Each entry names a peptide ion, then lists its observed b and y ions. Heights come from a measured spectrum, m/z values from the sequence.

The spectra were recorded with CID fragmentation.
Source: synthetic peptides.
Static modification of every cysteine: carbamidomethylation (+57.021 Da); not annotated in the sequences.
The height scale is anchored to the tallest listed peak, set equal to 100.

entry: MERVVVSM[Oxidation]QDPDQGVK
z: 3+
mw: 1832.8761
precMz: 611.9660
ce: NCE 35
m_z: [209.10,216.13,246.18,261.09,303.20,308.17,322.17,357.70,379.69,401.22,417.19,431.26,443.72,474.74,516.26,517.23,538.77,546.29,560.75,596.28,615.33,643.34,659.82,702.32,709.35,714.40,758.37,766.35,787.40,794.86,801.43,844.39,851.93,886.43,948.46,1033.46,1076.52,1120.49,1191.55,1219.56]
relInt: [1,2,9,2,7,6,18,5,2,3,7,8,8,10,10,21,16,8,59,100,6,84,2,9,5,64,34,9,6,7,13,61,3,24,12,2,6,2,7,1]
ion: ["b_3^2","y_4^2","y_2","b_2","y_3","b_5^2","y_6^2","b_6^2","y_7^2","b_7^2","b_3","y_4","y_8^2","b_8^2","b_4","y_9^2","b_9^2","y_5","y_10^2","b_10^2","b_5","y_6","y_12^2","b_12^2","y_13^2","b_6","y_7","b_13^2","y_14^2","b_14^2","b_7","b_15^2","y_15^2","y_8","b_8","y_9","b_9","y_10","b_10","y_11"]

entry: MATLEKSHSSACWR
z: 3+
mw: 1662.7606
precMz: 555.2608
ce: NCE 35
m_z: [175.12,181.10,203.08,261.12,296.64,304.13,337.68,340.15,361.20,381.20,383.67,417.22,449.73,452.20,493.24,495.71,521.23,546.26,559.76,572.28,592.27,624.28,652.29,674.35,679.30,680.82,731.35,745.33,761.39,766.87,898.45,903.39,990.42,1118.52,1247.56]
relInt: [6,1,7,1,1,5,1,2,1,1,3,2,6,4,4,3,5,9,2,1,8,16,2,1,13,24,100,1,1,44,2,2,3,1,1]
ion: ["y_1","y_2^2","b_2","y_3^2","y_4^2","b_3","b_6^2","y_5^2","y_2","b_7^2","y_6^2","b_4","b_8^2","y_7^2","b_9^2","y_8^2","y_3","b_5","y_9^2","b_11^2","y_4","y_10^2","b_12^2","b_6","y_5","y_11^2","y_12^2","b_13^2","b_7","y_13^2","b_8","y_7","y_8","y_9","y_10"]

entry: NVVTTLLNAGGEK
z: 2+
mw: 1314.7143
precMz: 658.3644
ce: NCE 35
m_z: [214.12,276.16,288.14,313.19,333.18,390.20,401.23,414.23,461.24,502.27,515.28,551.81,575.28,601.34,628.37,688.36,741.45,801.45,855.49,902.49,926.53,983.55,1003.54,1040.57,1102.61,1169.62]
relInt: [17,1,1,28,11,12,1,12,18,1,3,11,67,2,39,88,32,26,11,24,10,16,99,2,100,10]
ion: ["b_2","y_2","y_6^2","b_3","y_3","y_4","y_8^2","b_4","y_5","y_10^2","b_5","y_11^2","y_6","y_12^2","b_6","y_7","b_7","y_8","b_8","y_9","b_9","b_10","y_10","b_11","y_11","b_12"]

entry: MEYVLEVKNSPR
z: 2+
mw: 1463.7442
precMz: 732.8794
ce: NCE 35
m_z: [261.09,272.17,350.71,359.20,415.23,424.15,471.77,473.25,521.31,523.22,601.34,602.84,636.31,645.82,667.36,700.41,765.35,829.45,864.42,942.54,992.51,1041.61,1106.56,1193.59,1204.67,1290.64,1333.71]
relInt: [8,3,1,5,3,16,4,20,4,7,24,23,5,2,6,100,7,30,6,33,2,8,4,2,5,1,1]
ion: ["b_2","y_2","y_6^2","y_3","y_7^2","b_3","y_8^2","y_4","y_9^2","b_4","y_5","y_10^2","b_5","b_11^2","y_11^2","y_6","b_6","y_7","b_7","y_8","b_8","y_9","b_9","b_10","y_10","b_11","y_11"]

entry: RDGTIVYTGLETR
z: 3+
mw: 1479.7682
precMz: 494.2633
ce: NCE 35
m_z: [175.12,203.11,259.65,272.14,272.15,276.17,288.16,321.68,329.16,338.68,403.21,405.21,420.22,430.20,453.74,469.75,482.25,518.29,526.29,538.79,543.29,575.31,603.31,605.33,642.36,653.84,676.36,805.42,839.43,906.47,938.49,963.49,1076.57]
relInt: [9,1,3,3,3,22,4,17,4,31,39,33,39,7,100,9,40,30,3,18,42,72,22,1,48,11,32,17,15,2,1,3,1]
ion: ["y_1","y_3^2","y_4^2","b_2","b_5^2","y_2","y_5^2","b_6^2","b_3","y_6^2","b_7^2","y_3","y_7^2","b_4","b_8^2","y_8^2","b_9^2","y_4","y_9^2","b_10^2","b_5","y_5","b_11^2","y_11^2","b_6","b_12^2","y_6","b_7","y_7","b_8","y_8","b_9","b_10"]

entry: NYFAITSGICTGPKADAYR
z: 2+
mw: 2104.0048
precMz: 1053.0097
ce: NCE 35
m_z: [338.18,409.22,425.18,496.22,524.25,595.28,609.30,626.31,654.82,698.34,710.35,723.38,748.86,791.39,797.38,805.40,820.43,840.92,854.40,877.45,884.42,914.46,965.95,967.49,978.50,995.99,1127.52,1138.53,1228.57,1251.61,1285.59,1308.64,1395.67,1496.72,1510.74,1581.77,1609.80,1680.84,1696.80,1767.84,1827.91,1930.90]
relInt: [1,33,34,21,12,16,9,2,5,5,6,3,16,4,5,18,28,11,10,45,1,37,1,13,38,7,2,84,3,24,5,63,71,100,3,6,24,14,34,3,2,4]
ion: ["y_2","y_3","b_3","b_4","y_4","y_5","b_5","y_11^2","y_12^2","y_13^2","b_6","y_6","y_14^2","b_15^2","b_7","y_15^2","y_7","y_16^2","b_8","y_8","b_17^2","y_17^2","b_18^2","b_9","y_9","y_18^2","b_10","y_10","b_11","y_11","b_12","y_12","y_13","y_14","b_14","b_15","y_15","y_16","b_16","b_17","y_17","b_18"]

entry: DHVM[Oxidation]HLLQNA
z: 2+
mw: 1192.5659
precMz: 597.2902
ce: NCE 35
m_z: [204.10,253.09,332.16,348.20,352.16,375.17,421.71,431.72,445.24,471.25,495.74,499.20,539.78,552.77,558.32,636.26,695.38,749.34,842.42,862.42,941.49,990.48,1104.53]
relInt: [10,11,14,1,6,4,1,8,11,1,75,6,35,100,6,4,6,26,8,67,11,36,1]
ion: ["y_2","b_2","y_3","y_6^2","b_3","b_6^2","y_7^2","b_7^2","y_4","y_8^2","b_8^2","b_4","y_9^2","b_9^2","y_5","b_5","y_6","b_6","y_7","b_7","y_8","b_8","b_9"]

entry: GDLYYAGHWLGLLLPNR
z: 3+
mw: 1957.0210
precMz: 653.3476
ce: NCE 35
m_z: [193.61,250.15,286.14,289.16,306.70,363.24,386.21,391.75,439.20,448.29,449.20,499.30,532.24,541.33,588.78,609.86,612.27,612.38,617.29,638.37,673.83,673.89,683.30,725.47,730.37,740.33,755.42,782.49,786.91,877.38,892.46,895.57,1063.46,1081.65,1176.55,1218.71,1233.57,1275.73,1346.65,1346.77,1459.74]
relInt: [1,1,1,1,1,2,80,2,1,1,1,52,3,1,13,1,25,25,8,3,56,56,1,3,99,1,5,14,100,1,1,1,2,1,3,1,4,1,4,4,1]
ion: ["y_3^2","y_4^2","b_3","y_2","y_5^2","y_6^2","y_3","y_7^2","b_8^2","y_8^2","b_4","y_4","b_9^2","y_9^2","b_10^2","y_10^2","b_5","y_5","b_11^2","y_11^2","b_12^2","y_12^2","b_6","y_6","b_13^2","b_7","y_13^2","y_7","b_14^2","b_8","b_16^2","y_8","b_9","y_9","b_10","y_10","b_11","y_11","b_12","y_12","b_13"]